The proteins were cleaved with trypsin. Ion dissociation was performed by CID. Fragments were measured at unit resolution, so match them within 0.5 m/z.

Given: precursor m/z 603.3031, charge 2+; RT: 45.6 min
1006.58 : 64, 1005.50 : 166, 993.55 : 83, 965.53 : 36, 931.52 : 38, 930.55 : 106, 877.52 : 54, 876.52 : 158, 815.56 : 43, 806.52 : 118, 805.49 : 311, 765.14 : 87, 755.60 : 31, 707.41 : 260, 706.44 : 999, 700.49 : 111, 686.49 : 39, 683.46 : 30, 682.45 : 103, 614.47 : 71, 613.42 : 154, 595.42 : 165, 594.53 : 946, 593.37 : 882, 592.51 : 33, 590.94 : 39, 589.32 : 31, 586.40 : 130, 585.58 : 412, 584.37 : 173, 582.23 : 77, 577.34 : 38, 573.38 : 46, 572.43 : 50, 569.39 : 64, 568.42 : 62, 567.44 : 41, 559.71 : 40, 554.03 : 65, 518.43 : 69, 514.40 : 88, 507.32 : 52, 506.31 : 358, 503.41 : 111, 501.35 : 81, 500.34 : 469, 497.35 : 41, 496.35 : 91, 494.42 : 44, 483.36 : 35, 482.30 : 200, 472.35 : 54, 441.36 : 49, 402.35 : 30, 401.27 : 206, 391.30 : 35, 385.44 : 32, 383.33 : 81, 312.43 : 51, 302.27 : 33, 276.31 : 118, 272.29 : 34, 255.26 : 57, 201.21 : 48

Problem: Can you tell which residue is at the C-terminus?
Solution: R = arginine.

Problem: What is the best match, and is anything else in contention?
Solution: VTEAVLSDDTR
Probability: 0.99
Lower-ranked matches: n/a

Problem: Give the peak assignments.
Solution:
m/z 276.31: y2
m/z 391.30: y3
m/z 506.31: y4
m/z 593.37: y5
m/z 706.44: y6
m/z 805.49: y7
m/z 876.52: y8
m/z 1005.50: y9
m/z 503.41: y9 2+
m/z 554.03: y10 2+
m/z 201.21: b2
m/z 401.27: b4
m/z 500.34: b5
m/z 613.42: b6
m/z 700.49: b7
m/z 815.56: b8
m/z 930.55: b9
m/z 383.33: b4-H2O
m/z 482.30: b5-H2O
m/z 682.45: b7-H2O
m/z 302.27: a3
m/z 472.35: a5
m/z 594.53: precursor-H2O 2+
m/z 402.35: b4 isotope
m/z 483.36: b5-H2O isotope
m/z 501.35: b5 isotope
m/z 507.32: y4 isotope
m/z 614.47: b6 isotope
m/z 683.46: b7-H2O isotope
m/z 707.41: y6 isotope
m/z 806.52: y7 isotope
m/z 877.52: y8 isotope
m/z 931.52: b9 isotope
m/z 1006.58: y9 isotope

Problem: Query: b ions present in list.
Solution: b2, b4, b5, b6, b7, b8 and b9.

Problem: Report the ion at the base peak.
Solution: The peak at m/z 706.44 comes from y6, that is, the last 6 residues (LSDDTR), charge 1+.